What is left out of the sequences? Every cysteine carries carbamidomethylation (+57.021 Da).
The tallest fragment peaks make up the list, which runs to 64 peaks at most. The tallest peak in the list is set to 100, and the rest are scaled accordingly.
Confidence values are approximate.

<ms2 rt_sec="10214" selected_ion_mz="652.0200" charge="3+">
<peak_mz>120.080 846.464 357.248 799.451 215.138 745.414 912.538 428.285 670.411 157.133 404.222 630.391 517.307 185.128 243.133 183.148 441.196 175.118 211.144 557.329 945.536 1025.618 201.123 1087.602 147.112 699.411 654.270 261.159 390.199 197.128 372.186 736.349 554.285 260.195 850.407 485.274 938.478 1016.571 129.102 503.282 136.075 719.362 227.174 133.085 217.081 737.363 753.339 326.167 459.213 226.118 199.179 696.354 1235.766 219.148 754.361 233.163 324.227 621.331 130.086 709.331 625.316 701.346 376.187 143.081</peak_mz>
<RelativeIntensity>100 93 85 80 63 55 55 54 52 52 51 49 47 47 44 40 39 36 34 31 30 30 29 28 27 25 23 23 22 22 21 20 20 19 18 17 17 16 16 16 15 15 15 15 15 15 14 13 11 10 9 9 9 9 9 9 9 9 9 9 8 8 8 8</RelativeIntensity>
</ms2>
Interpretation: AIEPLDDIAAVTDILTQR (very strong)
Mods: none
Monoisotopic mass: 1953.0419 Da
Error: -1.9 ppm
Share of listed intensity explained: 33%
Taxon: Homo sapiens
Precursor neutral mass: 1953.038 Da
Peak assignments: 846.464 [y7], 745.414 [y6], 157.133 [a2], 404.222 [y3], 630.391 [y5], 517.307 [y4], 185.128 [b2], 441.196 [PLDD internal], 175.118 [y1], 945.536 [y8], 1087.602 [y10], 736.349 [b7-18], 938.478 [b9], 1016.571 [y9], 754.361 [b7], 625.316 [PLDDIA internal]

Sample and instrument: Sample species: Homo sapiens. The sample: run type: fraction series; strain: HEK293; material: cells; dose: 1 mg peptide; fraction: 01. Peptide fragmentation: HCD.